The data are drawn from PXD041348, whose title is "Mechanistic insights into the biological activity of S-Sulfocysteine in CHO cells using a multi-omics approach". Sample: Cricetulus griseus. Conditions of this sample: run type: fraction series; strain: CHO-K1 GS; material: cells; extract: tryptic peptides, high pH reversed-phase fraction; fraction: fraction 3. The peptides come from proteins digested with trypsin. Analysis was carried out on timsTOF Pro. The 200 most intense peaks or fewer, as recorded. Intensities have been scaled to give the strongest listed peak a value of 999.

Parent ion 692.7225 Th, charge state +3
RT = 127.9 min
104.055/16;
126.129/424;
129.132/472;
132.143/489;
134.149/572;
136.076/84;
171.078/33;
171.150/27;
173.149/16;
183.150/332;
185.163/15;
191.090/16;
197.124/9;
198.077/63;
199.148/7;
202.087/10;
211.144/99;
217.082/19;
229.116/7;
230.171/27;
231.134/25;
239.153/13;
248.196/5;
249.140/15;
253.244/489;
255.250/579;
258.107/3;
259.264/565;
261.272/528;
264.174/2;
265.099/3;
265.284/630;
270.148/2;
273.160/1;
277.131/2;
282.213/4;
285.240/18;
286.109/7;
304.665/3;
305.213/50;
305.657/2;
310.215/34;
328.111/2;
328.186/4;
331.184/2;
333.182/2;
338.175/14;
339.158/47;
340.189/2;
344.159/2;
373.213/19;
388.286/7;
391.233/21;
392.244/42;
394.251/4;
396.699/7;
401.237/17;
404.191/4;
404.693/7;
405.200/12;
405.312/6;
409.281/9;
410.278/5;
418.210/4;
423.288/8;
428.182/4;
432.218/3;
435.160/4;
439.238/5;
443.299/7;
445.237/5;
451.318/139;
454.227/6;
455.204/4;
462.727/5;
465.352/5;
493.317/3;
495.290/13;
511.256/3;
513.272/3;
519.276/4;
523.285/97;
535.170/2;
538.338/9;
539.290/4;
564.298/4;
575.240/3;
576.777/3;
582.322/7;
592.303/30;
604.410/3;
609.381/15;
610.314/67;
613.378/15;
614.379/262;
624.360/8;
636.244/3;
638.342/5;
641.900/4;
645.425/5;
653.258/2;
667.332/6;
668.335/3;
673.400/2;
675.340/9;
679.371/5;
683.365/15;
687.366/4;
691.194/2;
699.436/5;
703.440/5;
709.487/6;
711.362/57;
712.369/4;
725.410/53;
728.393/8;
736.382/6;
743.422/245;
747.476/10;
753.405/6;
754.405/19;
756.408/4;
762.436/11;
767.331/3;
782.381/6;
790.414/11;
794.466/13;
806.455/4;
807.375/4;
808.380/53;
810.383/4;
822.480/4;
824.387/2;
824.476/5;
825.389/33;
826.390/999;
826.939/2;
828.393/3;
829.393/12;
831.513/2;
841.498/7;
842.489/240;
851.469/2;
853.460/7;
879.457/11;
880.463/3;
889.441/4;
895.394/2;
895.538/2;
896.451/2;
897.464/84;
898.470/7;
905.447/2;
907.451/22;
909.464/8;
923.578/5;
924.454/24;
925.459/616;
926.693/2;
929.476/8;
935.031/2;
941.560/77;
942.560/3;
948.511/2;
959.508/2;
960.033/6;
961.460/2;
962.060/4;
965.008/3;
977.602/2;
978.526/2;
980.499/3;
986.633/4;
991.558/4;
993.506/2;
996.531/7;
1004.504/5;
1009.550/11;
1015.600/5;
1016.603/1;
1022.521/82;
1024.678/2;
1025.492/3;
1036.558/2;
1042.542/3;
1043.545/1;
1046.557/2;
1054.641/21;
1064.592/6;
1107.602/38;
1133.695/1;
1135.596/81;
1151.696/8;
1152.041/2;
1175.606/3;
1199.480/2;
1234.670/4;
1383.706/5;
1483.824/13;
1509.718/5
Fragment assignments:
* 126.129 = reporter ion
* 129.132 = reporter ion
* 132.143 = reporter ion
* 134.149 = reporter ion
* 136.076 = imm(Y)
* 183.150 = internal PL-CO
* 211.144 = internal PL
* 217.082 = internal TD
* 229.116 = internal VE
* 305.213 = cleaved tag
* 328.186 = internal VVE
* 392.244 = b1
* 409.281 = internal VPLV
* 451.318 = y1
* 495.290 = a2
* 523.285 = b2
* 582.322 = a3
* 592.303 = b3-H2O
* 610.314 = b3
* 614.379 = y2
* 683.365 = a4
* 711.362 = b4
* 712.369 = b4 isotope
* 725.410 = y3-H2O
* 743.422 = y3
* 808.380 = b5-H2O
* 824.476 = y4-H2O
* 826.390 = b5
* 842.489 = y4
* 897.464 = a6
* 898.470 = a6 isotope
* 907.451 = b6-H2O
* 925.459 = b6
* 941.560 = y5
* 942.560 = y5 isotope
* 1004.504 = b7-H2O
* 1054.641 = y6
* 1107.602 = a8
* 1133.695 = y7-H2O
* 1135.596 = b8
* 1151.696 = y7
* 1234.670 = b9
ID: [TMTpro]-SMSTDVPLVVEYK[TMTpro], firm
Calculated mass: 2075.1470 Da
Precursor mass error: -0.6 ppm
Intensity explained: 59%
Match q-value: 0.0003
From protein: Proliferating cell nuclear antigen (PCNA, P57761)
Species: Cricetulus griseus
Observed mass: 2075.146 Da
Peptide ends: one end was not made by the enzyme